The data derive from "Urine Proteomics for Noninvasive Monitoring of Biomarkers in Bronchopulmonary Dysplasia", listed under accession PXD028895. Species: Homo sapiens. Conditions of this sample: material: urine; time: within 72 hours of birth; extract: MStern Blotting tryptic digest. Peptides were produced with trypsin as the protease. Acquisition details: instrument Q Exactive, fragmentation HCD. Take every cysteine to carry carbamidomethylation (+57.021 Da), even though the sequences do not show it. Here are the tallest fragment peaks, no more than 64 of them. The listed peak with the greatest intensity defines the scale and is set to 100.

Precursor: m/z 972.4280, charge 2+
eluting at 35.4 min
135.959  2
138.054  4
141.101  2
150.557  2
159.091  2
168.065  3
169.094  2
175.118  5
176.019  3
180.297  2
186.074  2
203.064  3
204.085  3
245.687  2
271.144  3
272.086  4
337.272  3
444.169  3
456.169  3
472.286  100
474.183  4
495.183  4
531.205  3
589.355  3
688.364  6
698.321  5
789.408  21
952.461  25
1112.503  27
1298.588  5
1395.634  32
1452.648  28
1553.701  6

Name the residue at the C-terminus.
Arginine, R.

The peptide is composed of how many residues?
The peptide has 17 residues.

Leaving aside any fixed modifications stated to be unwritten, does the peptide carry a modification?
No.

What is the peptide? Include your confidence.
DSSTTGPWCYTTDPTVR
Confidence in the match: 0.99
Also possible: none close

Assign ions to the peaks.
159.091 = immonium W | 175.118 = y1 | 203.064 = b2 | 272.086 = b3-18 | 444.169 = int PWC | 472.286 = y4 | 474.183 = b5-18 | 531.205 = b6-18 | 688.364 = y6 | 698.321 = y11(2+) | 789.408 = y7 | 952.461 = y8 | 1112.503 = y9 | 1298.588 = y10 | 1395.634 = y11 | 1452.648 = y12 | 1553.701 = y13

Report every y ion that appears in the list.
y1, y4, y6, y7, y8, y9, y10, y11, y12 and y13.

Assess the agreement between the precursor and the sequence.
The calculated m/z comes out at 972.4256, for an error of +2.4 ppm.

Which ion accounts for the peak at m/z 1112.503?
m/z 1112.503 = y9; the last 9 residues (CYTTDPTVR), charge 1+.